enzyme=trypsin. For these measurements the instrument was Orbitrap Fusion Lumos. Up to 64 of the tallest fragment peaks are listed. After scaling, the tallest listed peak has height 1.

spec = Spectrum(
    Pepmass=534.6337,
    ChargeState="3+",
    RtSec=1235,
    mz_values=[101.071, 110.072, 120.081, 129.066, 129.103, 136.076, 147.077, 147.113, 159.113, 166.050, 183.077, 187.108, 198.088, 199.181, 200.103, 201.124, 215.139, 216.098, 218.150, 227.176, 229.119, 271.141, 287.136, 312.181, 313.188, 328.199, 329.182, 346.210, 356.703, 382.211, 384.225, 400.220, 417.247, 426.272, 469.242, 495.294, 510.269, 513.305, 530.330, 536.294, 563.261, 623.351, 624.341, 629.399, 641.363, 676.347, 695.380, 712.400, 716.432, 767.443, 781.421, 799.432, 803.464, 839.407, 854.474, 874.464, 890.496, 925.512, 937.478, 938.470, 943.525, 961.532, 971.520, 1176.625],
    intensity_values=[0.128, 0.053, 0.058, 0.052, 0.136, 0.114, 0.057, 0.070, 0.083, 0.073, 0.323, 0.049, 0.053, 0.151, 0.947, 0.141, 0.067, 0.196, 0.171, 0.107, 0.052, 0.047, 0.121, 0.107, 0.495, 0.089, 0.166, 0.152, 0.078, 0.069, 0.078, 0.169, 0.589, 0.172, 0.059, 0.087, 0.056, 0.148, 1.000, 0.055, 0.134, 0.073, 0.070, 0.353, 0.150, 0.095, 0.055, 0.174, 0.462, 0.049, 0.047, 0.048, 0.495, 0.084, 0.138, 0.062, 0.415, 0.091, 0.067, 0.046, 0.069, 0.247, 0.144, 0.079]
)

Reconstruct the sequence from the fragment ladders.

Precursor m/z 534.6337, charge 3+, neutral mass 1600.879 Da.

y ions read from the C-terminal end; the starting point is water plus a proton (19.018):
y1 147.113: +128.095 = K
y2 218.150: +71.037 = A
y3 346.210: +128.060 = Q
y4 417.247: +71.037 = A
y5 530.330: +113.083 = L/I
y6 629.399: +99.069 = V
y7 716.432: +87.033 = S
y8 803.464: +87.032 = S
y9 890.496: +87.032 = S
y10 961.532: +71.036 = A
y12 1176.625: +215.093 = tentatively N + T, or Q + S, order unknown
Last y ion to whole peptide (MH+): 425.26 = unidentified residues

b series, read from the N-terminus, starting from a proton (1.007):
b2 200.103: +199.096 = tentatively A + Q, order unknown
b3 313.188: +113.085 = L/I
b4 426.272: +113.084 = L/I
b5 513.305: +87.033 = S
b6 641.363: +128.058 = Q
b7 712.400: +71.037 = A
b8 799.432: +87.032 = S

Combined: [199.096 Da]LLSQASSSVLAQAK. These steps give only the mass of each gap. L is written for L/I.

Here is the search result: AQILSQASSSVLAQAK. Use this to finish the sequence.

AQ weighs 199.096, for the gap of 199.096.
Total: 1600.878 Da calculated, 1600.879 Da from the precursor.

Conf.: 0.99
Peaks accounted for: immonium Q at 101.071 | y1-H2O at 129.103 | y1 at 147.113 | SV-CO internal at 159.113 | b2-NH3 at 183.077 | SV internal at 187.108 | SQ-H2O internal at 198.088 | IL-CO internal at 199.181 | b2 at 200.103 | y2-NH3 at 201.124 | SQ internal at 216.098 | y2 at 218.150 | IL internal at 227.176 | AQA internal at 271.141 | SQA internal at 287.136 | b3 at 313.188 | y3-H2O at 328.199 | y3-NH3 at 329.182 | y3 at 346.210 | LAQA internal at 384.225 | y4-NH3 at 400.220 | y4 at 417.247 | b4 at 426.272 | b5-H2O at 495.294 | b5 at 513.305 | y5 at 530.330 | y11-H2O²⁺ at 536.294 | b6-H2O at 623.351 | b6-NH3 at 624.341 | y6 at 629.399 | b6 at 641.363 | b7-NH3 at 695.380 | b7 at 712.400 | y7 at 716.432 | b8-H2O at 781.421 | b8 at 799.432 | y8 at 803.464 | y9 at 890.496 | y10-H2O at 943.525 | y10 at 961.532 | y12 at 1176.625